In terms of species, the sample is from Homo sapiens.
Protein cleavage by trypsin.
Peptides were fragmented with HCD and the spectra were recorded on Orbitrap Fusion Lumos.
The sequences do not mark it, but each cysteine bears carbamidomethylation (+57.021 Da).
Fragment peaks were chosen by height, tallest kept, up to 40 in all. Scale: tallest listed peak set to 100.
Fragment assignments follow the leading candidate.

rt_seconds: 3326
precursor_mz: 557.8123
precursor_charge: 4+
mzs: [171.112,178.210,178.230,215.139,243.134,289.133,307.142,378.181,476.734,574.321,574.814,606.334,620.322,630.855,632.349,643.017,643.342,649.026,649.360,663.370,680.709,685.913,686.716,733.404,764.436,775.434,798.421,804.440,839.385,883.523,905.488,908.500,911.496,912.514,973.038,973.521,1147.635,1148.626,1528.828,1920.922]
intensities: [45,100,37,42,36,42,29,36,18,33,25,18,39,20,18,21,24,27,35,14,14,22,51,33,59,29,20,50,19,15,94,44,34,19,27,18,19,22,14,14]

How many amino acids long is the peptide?
It has 18 residues.

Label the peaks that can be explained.
307.142 [y2], 378.181 [y3], 620.322 [y4], 733.404 [y5], 804.440 [y6], 905.488 [y7], 1147.635 [y8], 574.321 [y8²⁺], 630.855 [y9²⁺], 764.436 [y12²⁺], 908.500 [y14²⁺], 973.038 [y15²⁺], 649.026 [y15³⁺], 686.716 [y16³⁺], 171.112 [b2], 798.421 [b7], 911.496 [b8], 289.133 [y2-H2O], 215.139 [LE-CO internal], 243.134 [LE internal], 649.360 [y15³⁺ M+1]

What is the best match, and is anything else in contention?
AVLECKPLGIK[+114.0429]TALK[+114.0429]ACK
Probability correct: 0.90

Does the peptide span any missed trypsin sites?
Count: 0.

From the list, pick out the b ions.
b2, b7 and b8.

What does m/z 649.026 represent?
Identity of m/z 649.026: y15³⁺ - the last 15 residues (ECKPLGIKTALKACK), charge 3+.